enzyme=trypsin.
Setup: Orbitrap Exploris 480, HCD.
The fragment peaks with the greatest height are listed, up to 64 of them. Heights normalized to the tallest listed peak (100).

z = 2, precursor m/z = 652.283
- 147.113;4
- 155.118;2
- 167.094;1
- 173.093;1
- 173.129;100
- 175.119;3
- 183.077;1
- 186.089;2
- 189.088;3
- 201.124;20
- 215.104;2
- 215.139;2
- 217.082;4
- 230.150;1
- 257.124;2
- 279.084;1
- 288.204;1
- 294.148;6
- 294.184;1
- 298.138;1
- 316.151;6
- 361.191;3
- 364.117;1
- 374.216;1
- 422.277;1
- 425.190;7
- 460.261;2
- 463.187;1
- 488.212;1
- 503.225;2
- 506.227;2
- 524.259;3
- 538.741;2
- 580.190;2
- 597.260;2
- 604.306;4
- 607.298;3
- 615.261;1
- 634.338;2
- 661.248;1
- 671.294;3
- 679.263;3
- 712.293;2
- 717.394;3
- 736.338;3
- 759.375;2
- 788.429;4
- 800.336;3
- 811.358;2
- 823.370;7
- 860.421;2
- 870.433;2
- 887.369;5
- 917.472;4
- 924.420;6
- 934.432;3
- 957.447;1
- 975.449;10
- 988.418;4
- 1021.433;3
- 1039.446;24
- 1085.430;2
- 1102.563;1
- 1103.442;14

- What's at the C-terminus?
  K (lysine).

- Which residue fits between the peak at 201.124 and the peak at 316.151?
  A residue mass of 115.027, that of aspartate (D), matches the observed gap of 115.027.

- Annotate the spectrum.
  - 147.11: y1
- 294.15: y2
- 425.19: y3
- 524.26: y4
- 671.29: y5
- 800.34: y6
- 887.37: y7
- 988.42: y8
- 1103.44: y9
- 201.12: b2
- 316.15: b3
- 230.15: y2-CH4SO
- 361.19: y3-CH4SO
- 460.26: y4-CH4SO
- 607.30: y5-CH4SO
- 736.34: y6-CH4SO
- 823.37: y7-CH4SO
- 924.42: y8-CH4SO
- 1039.45: y9-CH4SO
- 1085.43: y9-H2O
- 298.14: b3-H2O
- 615.26: b6-H2O
- 173.13: a2
- 189.09: int. TS
- 215.10: int. VD
- 217.08: int. DT
- 279.08: int. MM[Oxidation]
- 364.12: int. SEM[Oxidation]
- 463.19: int. SEM[Oxidation]V

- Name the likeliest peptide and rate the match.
    TVDTSEM[Oxidation]VMM[Oxidation]K 95%

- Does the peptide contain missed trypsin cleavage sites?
  It has none.